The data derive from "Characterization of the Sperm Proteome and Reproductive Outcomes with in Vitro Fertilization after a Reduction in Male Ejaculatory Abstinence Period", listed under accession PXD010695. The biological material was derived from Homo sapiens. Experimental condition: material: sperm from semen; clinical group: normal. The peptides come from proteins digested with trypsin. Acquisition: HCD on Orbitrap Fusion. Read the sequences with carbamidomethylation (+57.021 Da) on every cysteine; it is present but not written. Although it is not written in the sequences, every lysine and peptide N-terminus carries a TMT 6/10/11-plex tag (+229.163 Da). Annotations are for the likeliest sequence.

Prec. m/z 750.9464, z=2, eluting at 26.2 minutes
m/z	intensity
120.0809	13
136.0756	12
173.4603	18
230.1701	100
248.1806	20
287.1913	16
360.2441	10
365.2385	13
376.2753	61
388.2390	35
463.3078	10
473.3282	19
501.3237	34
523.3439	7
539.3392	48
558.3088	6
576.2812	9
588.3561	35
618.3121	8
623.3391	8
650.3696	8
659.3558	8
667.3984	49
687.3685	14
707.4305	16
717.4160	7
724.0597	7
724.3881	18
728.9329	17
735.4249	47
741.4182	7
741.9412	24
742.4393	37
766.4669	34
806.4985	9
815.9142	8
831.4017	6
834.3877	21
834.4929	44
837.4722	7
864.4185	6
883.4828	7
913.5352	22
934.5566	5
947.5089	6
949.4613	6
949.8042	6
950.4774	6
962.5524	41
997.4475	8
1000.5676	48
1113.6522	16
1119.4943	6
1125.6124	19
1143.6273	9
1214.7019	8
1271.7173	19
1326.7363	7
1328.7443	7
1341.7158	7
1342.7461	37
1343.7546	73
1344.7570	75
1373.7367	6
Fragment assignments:
ion	m/z
intact tag	230.1701
y1	376.2753
y3	667.3984
y6	1000.5676
y2	539.3392
b5	735.4249
b6	834.4929
b7	962.5524
p-NH3^2+	742.4393
b2	388.2390
b4	588.3561
b3	501.3237
y4	766.4669
p-H2O^2+	741.9412
y5	913.5352
b8	1125.6124
a3	473.3282
a5	707.4305
y7	1113.6522
b1	287.1913
F immonium	120.0809
Y immonium	136.0756
a2	360.2441
a6	806.4985
y3-NH3	650.3696
y8	1214.7019
b5-H2O	717.4160
a7	934.5566
Top hit: GTISFVQYK
Assignment confidence: almost certain, 99%
Modified residues: only the fixed ones | Chemical formula: C65[13C]8H115N13[15N]2O18 | Theoretical neutral mass: 1499.8754 Da | Intensity explained: 62% | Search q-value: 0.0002 | Species: Homo sapiens | Measured neutral mass: 1499.878 Da | Order not fixed by the main ion series: none